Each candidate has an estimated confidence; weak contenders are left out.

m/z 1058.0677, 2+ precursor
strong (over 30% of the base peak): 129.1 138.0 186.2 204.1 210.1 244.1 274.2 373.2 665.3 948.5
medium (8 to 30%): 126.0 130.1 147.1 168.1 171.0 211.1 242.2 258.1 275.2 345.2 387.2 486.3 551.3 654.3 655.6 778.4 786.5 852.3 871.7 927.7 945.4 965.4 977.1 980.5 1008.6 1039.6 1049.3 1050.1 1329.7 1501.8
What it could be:
* AVCVLKGDGPVQGIINFEQK | 99%
PTMs: none
Chemical formula: C94H155N25O28S
Theoretical neutral mass: 2114.1194 Da
Error: +0.7 ppm
Bonds covered: 13 of 19
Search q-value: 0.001
From protein: Superoxide dismutase [Cu-Zn] (SOD1, P00441)
Position in protein: 5-24
Taxon: Homo sapiens
Neutral mass: 2114.121 Da
Order not fixed by the main ion series: A1-V2, G7-D8, G9-V11, G13-I14, F17-E18
Labelled peaks:
y1-H2O 129.1
y1 147.1
b2 171.0
y2-NH3 258.1
b3 274.2
y2 275.2
a4 345.2
b4 373.2
y3-NH3 387.2
b5 486.3
y4 551.3
b7-NH3 654.3
y5 665.3
y6 778.4
b8 786.5
y8 948.5
b11 1039.6
p-H2O 2+ 1049.3
y12 1329.7
y14 1501.8

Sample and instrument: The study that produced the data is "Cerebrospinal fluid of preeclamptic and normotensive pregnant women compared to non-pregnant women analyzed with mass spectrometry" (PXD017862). The sample derives from Homo sapiens. CSF (1 mL) taken before anesthetic administration, centrifuged within one hour, stored at -80 °C; label-free LC-MS/MS on an Orbitrap Fusion Lumos. Sample details: material: cerebrospinal fluid. Protease for the digest: trypsin. MS2 spectra: HCD, acquired on Orbitrap Fusion Lumos. Low-resolution MS/MS; allow 0.5 m/z on fragment masses.